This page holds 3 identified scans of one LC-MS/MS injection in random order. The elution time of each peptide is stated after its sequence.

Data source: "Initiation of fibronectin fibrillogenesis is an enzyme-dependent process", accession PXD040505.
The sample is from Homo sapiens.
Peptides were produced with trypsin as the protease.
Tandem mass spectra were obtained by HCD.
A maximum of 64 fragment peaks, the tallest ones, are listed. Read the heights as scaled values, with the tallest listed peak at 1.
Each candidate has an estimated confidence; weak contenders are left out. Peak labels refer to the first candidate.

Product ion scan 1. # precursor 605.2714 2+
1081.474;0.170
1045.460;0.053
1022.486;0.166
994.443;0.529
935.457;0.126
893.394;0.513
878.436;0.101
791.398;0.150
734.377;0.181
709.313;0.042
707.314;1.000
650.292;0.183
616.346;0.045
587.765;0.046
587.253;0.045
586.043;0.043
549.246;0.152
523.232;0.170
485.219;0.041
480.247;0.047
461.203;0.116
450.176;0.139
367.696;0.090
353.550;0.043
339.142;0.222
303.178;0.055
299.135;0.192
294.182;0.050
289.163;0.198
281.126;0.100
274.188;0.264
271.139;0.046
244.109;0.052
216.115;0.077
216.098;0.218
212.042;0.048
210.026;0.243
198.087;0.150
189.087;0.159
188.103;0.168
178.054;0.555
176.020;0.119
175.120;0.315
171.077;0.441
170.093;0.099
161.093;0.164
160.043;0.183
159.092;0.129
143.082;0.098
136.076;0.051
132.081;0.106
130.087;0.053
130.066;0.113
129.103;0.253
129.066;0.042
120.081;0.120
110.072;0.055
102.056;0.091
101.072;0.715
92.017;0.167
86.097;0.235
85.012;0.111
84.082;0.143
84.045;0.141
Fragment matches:
175.120 → y1 +R
450.176 → y3 +C[Carbamidomethyl]D
549.246 → y4 +V
650.292 → y5 +T
707.314 → y6 +G
893.394 → y7 +W
994.443 → y8 +T
1081.474 → y9 +S
129.066 → b1 +[Carbamidomethyl]-A
216.098 → b2 +S
198.087 → b2-H2O
299.135 → b3-H2O
485.219 → b4-H2O
101.072 → a1
188.103 → a2
161.093 → ST-CO internal
171.077 → ST-H2O internal
189.087 → ST internal
216.115 → WG-CO internal
244.109 → WG internal
159.092 → W immonium
Top candidate: [Carbamidomethyl]-ASTWGTVC[Carbamidomethyl]DR [probable]
Retention time: 26.8 min

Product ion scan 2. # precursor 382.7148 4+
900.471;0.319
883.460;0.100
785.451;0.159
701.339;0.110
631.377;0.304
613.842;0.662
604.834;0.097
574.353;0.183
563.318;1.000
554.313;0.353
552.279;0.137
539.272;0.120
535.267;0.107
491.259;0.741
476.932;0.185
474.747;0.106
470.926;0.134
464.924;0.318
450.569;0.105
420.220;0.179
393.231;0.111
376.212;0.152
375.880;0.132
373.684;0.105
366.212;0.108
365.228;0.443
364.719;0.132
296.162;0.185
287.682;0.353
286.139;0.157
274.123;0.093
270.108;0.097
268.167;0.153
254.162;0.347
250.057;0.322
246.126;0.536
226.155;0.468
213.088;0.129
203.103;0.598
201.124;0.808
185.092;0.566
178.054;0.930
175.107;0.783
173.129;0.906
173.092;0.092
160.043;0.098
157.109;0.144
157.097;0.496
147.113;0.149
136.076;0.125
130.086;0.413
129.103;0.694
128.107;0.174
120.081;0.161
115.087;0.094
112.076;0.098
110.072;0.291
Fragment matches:
147.113 → y1 +K
574.353 → y5
287.682 → y5^2+
631.377 → y6 +G
364.719 → y7^2+ +P
785.451 → y8 +G
393.231 → y8^2+
900.471 → y9 +N[Deamidated]
563.318 → y11^2+ +PK
375.880 → y11^3+
613.842 → y12^2+ +T
476.932 → y14^3+ +TT
201.124 → b2 +VT
129.103 → y1-H2O
130.086 → y1-NH3
883.460 → y9-NH3
554.313 → y11-H2O^2+
604.834 → y12-H2O^2+
173.129 → a2
270.108 → N[Deamidated]GP internal
552.279 → PKN[Deamidated]GPG internal
376.212 → y11^3+ isotope
Top candidate: VTTTPKN[Deamidated]GPGPTKTK [confident]
Retention time: 14.9 min

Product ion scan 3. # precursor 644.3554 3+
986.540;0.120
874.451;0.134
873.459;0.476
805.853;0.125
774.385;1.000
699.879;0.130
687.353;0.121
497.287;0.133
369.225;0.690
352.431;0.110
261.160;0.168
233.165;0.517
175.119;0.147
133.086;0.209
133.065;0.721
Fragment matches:
175.119 → y1 +R
369.225 → y3 +PP
497.287 → y4 +Q
687.353 → y5 +W[Trp->Kynurenin]
774.385 → y6 +S
873.459 → y7 +V
986.540 → y8 +L
261.160 → b2 +FL
233.165 → a2
Top candidate: FLATTPNSLLVSW[Trp->Kynurenin]QPPR [probable]
Retention time: 42.4 min